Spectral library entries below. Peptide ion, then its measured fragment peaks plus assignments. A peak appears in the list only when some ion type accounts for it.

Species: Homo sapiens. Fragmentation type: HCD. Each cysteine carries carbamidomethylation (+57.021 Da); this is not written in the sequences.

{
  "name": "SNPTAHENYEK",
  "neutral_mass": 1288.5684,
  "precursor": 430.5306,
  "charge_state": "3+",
  "mz_values": [102.055, 110.072, 129.102, 130.086, 136.076, 147.113, 171.113, 174.087, 181.097, 184.072, 185.056, 199.108, 202.083, 258.146, 276.156, 363.505, 410.186, 445.704, 487.222, 496.229, 535.751, 536.249, 544.755, 553.264, 650.287, 682.303, 819.365, 890.401, 991.449],
  "intensity_values": [157, 122, 457, 275, 154, 373, 244, 228, 137, 73, 444, 172, 626, 130, 113, 323, 335, 248, 98, 373, 92, 155, 999, 158, 104, 268, 282, 363, 211],
  "annotation": ["immonium E", "immonium H", "y1-H2O", "y1-NH3", "immonium Y", "y1", "internal PT-CO", "a2", "internal PT-H2O", "b2-H2O", "b2-NH3", "internal PT", "b2", "y2-H2O", "y2", "y9(3+)", "y6(2+)", "y7(2+)", "y8-H2O(2+)", "y8(2+)", "y9-H2O(2+)", "internal PTAHE", "y9(2+)", "y4", "internal PTAHEN", "y5", "y6", "y7", "y8"]
}
Probability correct: 99%